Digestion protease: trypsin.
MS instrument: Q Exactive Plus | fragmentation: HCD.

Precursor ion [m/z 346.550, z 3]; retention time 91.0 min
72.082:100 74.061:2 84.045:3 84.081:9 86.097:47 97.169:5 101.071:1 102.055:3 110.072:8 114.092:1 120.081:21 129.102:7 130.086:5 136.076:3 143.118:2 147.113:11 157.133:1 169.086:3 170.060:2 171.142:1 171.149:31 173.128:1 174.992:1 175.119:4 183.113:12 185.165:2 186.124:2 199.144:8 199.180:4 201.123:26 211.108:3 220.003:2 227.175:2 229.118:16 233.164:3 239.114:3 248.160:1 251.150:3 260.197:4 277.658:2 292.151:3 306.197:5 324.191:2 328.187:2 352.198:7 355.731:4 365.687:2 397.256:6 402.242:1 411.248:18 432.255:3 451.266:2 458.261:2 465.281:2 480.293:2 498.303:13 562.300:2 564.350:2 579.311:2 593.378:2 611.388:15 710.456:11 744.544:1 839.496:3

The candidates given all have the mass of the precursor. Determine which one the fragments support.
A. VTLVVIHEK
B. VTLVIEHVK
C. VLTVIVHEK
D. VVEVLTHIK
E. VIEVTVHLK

VVEVLTHIK (D). Counting the matched b and y ions gives 3 for A, 3 for B, 2 for C, 12 for D and 4 for E.

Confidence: 99%
Peak assignments: 147.11 -> y(1) +K | 74.06 -> y(1)^2 | 260.20 -> y(2) +I | 397.26 -> y(3) +H | 498.30 -> y(4) +T | 611.39 -> y(5) +L | 306.20 -> y(5)^2 | 710.46 -> y(6) +V | 355.73 -> y(6)^2 | 839.50 -> y(7) +E | 199.14 -> b(2) +VV | 328.19 -> b(3) +E | 129.10 -> y(1)-18 | 130.09 -> y(1)-17 | 480.29 -> y(4)-18 | 593.38 -> y(5)-18 | 411.25 -> y(7)-18^2 | 171.15 -> a(2) | 201.12 -> internal VE-28 | 211.11 -> internal VE-18 | 229.12 -> internal VE | 239.11 -> internal TH | 251.15 -> internal HI | 352.20 -> internal LTH | 451.27 -> internal VLTH | 465.28 -> internal LTHI | 72.08 -> immonium V | 84.05 -> immonium E-18 | 84.08 -> immonium K-17 | 86.10 -> immonium L/I | 102.06 -> immonium E | 110.07 -> immonium H